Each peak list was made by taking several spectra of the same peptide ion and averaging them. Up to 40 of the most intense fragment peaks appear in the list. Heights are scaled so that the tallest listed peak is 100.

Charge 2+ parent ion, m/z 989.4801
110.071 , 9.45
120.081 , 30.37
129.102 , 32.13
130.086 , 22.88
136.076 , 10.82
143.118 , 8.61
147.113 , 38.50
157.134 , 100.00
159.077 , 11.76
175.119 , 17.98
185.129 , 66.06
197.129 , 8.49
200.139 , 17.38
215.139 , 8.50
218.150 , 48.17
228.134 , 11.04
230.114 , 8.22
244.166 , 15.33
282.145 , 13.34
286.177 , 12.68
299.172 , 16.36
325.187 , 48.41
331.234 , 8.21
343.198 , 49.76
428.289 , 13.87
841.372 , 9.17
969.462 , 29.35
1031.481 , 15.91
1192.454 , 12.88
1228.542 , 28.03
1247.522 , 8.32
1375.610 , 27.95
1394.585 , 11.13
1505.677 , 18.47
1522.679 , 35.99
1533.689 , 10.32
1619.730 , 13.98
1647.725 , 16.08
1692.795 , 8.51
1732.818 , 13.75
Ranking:
- AITGIFFGSDTGNTENIAK + a sodium ion in place of a proton (+21.982 Da) (site open) 99%
Source protein: Flavodoxin 1 (fldA, P61949)
Position in protein: 2-20
Organism: Escherichia coli
Peak annotations:
120.081 → imm. F
129.102 → y1-H2O
130.086 → y1-NH3
147.113 → y1
157.134 → a2
159.077 → int. TG
185.129 → b2
197.129 → int. IT-H2O
200.139 → y2-H2O
215.139 → int. IT
218.150 → y2
228.134 → int. NI
286.177 → b3
299.172 → int. NIA
325.187 → b4-H2O
331.234 → y3
343.198 → b4
969.462 → y9
1228.542 → y12
1375.610 → y13
1505.677 → a15
1522.679 → y14
1533.689 → b15
1619.730 → a16
1647.725 → b16
1692.795 → y16

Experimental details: Source species: Escherichia coli. Fragmentation by HCD.